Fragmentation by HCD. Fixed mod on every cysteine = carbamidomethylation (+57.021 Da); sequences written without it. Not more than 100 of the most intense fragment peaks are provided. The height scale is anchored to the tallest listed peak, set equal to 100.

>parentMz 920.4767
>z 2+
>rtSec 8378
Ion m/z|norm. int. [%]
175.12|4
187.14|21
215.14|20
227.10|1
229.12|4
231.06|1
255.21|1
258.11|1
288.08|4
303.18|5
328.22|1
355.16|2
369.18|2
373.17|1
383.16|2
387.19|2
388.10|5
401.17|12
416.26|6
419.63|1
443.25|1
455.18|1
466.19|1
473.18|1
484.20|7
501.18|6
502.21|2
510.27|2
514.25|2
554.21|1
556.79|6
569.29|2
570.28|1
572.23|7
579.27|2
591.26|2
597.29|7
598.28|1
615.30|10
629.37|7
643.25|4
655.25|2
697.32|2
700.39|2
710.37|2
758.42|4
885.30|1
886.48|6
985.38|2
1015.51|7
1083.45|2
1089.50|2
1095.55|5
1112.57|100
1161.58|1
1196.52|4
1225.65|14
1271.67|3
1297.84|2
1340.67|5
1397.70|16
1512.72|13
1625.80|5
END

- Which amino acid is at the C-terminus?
  Arginine, R.

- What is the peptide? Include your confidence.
  TLLDGDLPEQENVLQR 99%

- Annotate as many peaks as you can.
  y1	175.12
a2	187.14
b2	215.14
int. PE	227.10
int. LD	229.12
int. EQ	258.11
int. DGD	288.08
y2	303.18
b3	328.22
int. PEQ	355.16
int. LDGD	401.17
y3	416.26
b4	443.25
int. PEQE	484.20
y9 2+	556.79
b6-H2O	597.29
b6	615.30
y5	629.37
int. PEQENV	697.32
b7-H2O	710.37
y6	758.42
y7	886.48
y8	1015.51
y9-NH3	1095.55
y9	1112.57
y10	1225.65
y11	1340.67
y12	1397.70
y13	1512.72
y14	1625.80

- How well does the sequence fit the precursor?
  The theoretical m/z is 920.4760, which gives an error of +0.8 ppm.

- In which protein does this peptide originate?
  Perilipin-1 (PLIN1, O60240), residues 8 to 23.